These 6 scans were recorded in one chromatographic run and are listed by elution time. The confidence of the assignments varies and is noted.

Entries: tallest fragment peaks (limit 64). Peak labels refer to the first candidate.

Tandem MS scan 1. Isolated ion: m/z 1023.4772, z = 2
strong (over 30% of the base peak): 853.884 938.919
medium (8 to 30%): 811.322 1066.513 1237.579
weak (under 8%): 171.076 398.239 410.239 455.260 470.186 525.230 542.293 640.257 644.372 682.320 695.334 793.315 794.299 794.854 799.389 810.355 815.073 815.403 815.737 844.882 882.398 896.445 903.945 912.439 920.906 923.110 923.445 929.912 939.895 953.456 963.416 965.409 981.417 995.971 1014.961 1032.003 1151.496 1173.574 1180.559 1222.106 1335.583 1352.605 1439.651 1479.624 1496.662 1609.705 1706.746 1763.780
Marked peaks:
- 398.239: y4
- 455.260: y5
- 525.230: internal-P(+15.99)GPP(+15.99)GS
- 542.293: y6
- 695.334: b8
- 799.389: y9
- 844.882: y19-NH3++
- 896.445: y10
- 929.912: y21-NH3++
- 963.416: b11-NH3
- 1014.961: parent-NH3++
- 1066.513: y12
- 1180.559: y13
- 1237.579: y14
Candidate: GLP(+15.99)GPP(+15.99)GSNGNP(+15.99)GPP(+15.99)GSSGPPGK (prob. 0.35); alternatively something else (prob. 0.65)

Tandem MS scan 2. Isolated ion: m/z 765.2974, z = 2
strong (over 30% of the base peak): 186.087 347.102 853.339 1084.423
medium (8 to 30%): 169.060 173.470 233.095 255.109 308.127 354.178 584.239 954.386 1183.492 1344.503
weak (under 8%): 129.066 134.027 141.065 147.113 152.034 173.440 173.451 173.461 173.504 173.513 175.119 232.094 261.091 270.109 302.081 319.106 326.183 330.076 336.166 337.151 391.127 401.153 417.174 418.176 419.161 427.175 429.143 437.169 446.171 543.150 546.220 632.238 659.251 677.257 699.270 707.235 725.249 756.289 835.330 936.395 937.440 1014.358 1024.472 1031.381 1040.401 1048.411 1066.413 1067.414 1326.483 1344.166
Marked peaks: none
Candidate: unknown

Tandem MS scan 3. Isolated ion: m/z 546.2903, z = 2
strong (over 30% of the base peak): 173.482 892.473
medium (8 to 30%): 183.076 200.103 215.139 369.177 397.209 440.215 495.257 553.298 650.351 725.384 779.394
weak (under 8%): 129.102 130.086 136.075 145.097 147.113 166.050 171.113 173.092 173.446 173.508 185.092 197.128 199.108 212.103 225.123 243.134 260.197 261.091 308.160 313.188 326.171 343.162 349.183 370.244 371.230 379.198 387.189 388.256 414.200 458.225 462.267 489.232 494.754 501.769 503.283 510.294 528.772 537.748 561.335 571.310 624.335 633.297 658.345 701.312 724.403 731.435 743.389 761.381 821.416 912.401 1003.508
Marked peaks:
- 129.102: y1-H2O
- 130.086: y1-NH3
- 147.113: y1
- 183.076: b2-NH3
- 200.103: b2
- 260.197: y2
- 313.188: b3
- 370.244: y3-H2O
- 371.230: y3-NH3
- 388.256: y3
- 501.769: y8-H2O++
- 503.283: y4
- 650.351: y5
- 761.381: y6-H2O
- 779.394: y6
- 892.473: y7
- 1003.508: y8-NH3
Candidate: AQLEFN(+0.98)QIK (prob. 0.99)
Elemental formula: C49H78N12O16
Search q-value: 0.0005
Stretches of unproven order: A1-Q2

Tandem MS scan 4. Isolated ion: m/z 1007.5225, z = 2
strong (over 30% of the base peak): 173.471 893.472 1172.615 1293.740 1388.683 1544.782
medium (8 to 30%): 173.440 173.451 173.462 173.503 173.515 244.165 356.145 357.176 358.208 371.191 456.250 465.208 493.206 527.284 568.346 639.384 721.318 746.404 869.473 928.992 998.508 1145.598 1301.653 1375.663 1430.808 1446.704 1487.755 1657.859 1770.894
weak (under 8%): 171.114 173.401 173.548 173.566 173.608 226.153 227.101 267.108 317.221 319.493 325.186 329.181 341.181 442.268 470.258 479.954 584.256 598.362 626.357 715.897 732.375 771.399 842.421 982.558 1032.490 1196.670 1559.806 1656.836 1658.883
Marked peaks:
- 171.114: b2
- 317.221: y3
- 329.181: a4
- 357.176: b4
- 442.268: a5
- 470.258: b5
- 527.284: b6
- 626.357: b7
- 746.404: y7
- 842.421: b9
- 998.508: parent-H2O++
- 1172.615: y11
- 1301.653: y12
- 1388.683: y13
- 1487.755: y14
- 1544.782: y15
- 1657.859: y16
Candidate: AVN(+0.98)AIGVSEPSEISENVVAK (prob. 0.90)
Elemental formula: C86H144N22O33
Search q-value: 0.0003
Stretches of unproven order: A1-V2, N3-A4, P10-I13, S14-V17, V18-K20

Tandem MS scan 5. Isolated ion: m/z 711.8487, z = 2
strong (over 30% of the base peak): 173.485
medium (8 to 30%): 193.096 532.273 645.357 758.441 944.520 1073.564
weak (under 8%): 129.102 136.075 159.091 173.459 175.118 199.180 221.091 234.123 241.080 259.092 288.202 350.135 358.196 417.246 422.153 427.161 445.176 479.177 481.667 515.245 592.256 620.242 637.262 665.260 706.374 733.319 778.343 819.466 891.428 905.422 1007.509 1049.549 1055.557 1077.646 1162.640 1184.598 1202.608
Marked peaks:
- 136.075: immonium Y
- 159.091: immonium W
- 175.118: y1
- 193.096: a2
- 221.091: b2
- 241.080: internal-EE-H2O
- 259.092: internal-EE
- 288.202: y2
- 350.135: b3
- 417.246: y3
- 422.153: internal-YEE
- 479.177: b4
- 515.245: y4-NH3
- 532.273: y4
- 637.262: a5
- 645.357: y5
- 665.260: b5
- 758.441: y6
- 778.343: b6
- 891.428: b7
- 944.520: y7
- 1055.557: y8-H2O
- 1073.564: y8
- 1184.598: y9-H2O
- 1202.608: y9
Candidate: GYEEWLLN(+0.98)EIR (prob. 0.99)
Elemental formula: C65H95N15O21
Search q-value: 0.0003
Stretches of unproven order: G1-Y2

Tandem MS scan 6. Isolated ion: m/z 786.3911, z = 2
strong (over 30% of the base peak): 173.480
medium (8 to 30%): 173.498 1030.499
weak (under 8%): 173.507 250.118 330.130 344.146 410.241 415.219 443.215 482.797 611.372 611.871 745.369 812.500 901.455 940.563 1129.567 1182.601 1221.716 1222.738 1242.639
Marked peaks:
- 330.130: b3
- 415.219: a4
- 443.215: b4
- 745.369: y5
- 901.455: y7
- 1030.499: y8
- 1129.567: y9
- 1242.639: y10
Candidate: VN(+0.98)DLVEGVPYYFR (prob. 0.85); alternatively something else (prob. 0.15)
Elemental formula: C74H106N16O22
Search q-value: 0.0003
Stretches of unproven order: V1-D3, G7-V8, P9-R13

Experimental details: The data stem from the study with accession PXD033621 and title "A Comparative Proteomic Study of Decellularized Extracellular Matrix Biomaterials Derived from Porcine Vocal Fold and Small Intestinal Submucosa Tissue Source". Organism: Sus scrofa. Recorded for this sample: material: vocal fold; treatment: decellularized. Peptides were generated by digestion with trypsin. These spectra were measured on Orbitrap Fusion.